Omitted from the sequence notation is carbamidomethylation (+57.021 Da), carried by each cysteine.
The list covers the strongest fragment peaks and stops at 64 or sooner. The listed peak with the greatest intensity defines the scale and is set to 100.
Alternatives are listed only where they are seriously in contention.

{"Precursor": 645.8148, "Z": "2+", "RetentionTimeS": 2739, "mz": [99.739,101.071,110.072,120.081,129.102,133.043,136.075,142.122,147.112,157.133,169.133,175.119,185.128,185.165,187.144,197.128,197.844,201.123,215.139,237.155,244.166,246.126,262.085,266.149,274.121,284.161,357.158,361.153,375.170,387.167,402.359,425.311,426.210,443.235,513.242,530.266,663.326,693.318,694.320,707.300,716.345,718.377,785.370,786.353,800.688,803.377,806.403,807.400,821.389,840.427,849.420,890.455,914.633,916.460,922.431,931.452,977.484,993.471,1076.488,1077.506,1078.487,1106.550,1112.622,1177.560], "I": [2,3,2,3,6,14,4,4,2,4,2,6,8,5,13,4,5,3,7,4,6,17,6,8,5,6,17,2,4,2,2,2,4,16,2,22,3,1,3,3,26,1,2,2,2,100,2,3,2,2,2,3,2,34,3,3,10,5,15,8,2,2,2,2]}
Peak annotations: 175.12 -> y1 +R; 443.24 -> y4 +PNG; 530.27 -> y5 +S; 716.35 -> y6 +W; 803.38 -> y7 +S; 916.46 -> y8 +I; 1076.49 -> y9 +C; 215.14 -> b2 +IT; 375.17 -> b3 +C; 426.21 -> y4-NH3; 513.24 -> y5-NH3; 785.37 -> y7-H2O; 786.35 -> y7-NH3; 197.13 -> b2-H2O; 357.16 -> b3-H2O; 187.14 -> a2; 201.12 -> IS internal; 246.13 -> CI-CO internal; 262.09 -> TC internal; 274.12 -> CI internal; 361.15 -> CIS internal; 133.04 -> imm. C(cam)
Proposed sequence: ITCISWSPNGR - 0.99
Modifications: only the fixed ones | Elemental formula: C55H87N17O17S | Calculated monoisotopic mass: 1289.6187 Da | Intensity explained: 70% | Backbone bonds with an ion: 7 of 10 | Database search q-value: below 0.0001 | From protein: WD-repeat protein, putative (A0A3Q0KHR2) | Location: 551-561 | Taxon: Schistosoma mansoni | Precursor neutral mass: 1289.615 Da

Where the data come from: The sample is from Schistosoma mansoni. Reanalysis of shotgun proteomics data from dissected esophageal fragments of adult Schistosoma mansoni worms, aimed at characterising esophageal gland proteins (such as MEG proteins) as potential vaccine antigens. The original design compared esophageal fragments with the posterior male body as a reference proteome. The sample: material: esophageal fragment of adult worm; time: adult, 45 days after mouse infection. Enzyme used for proteolysis: trypsin. The peptides were measured on Q Exactive HF.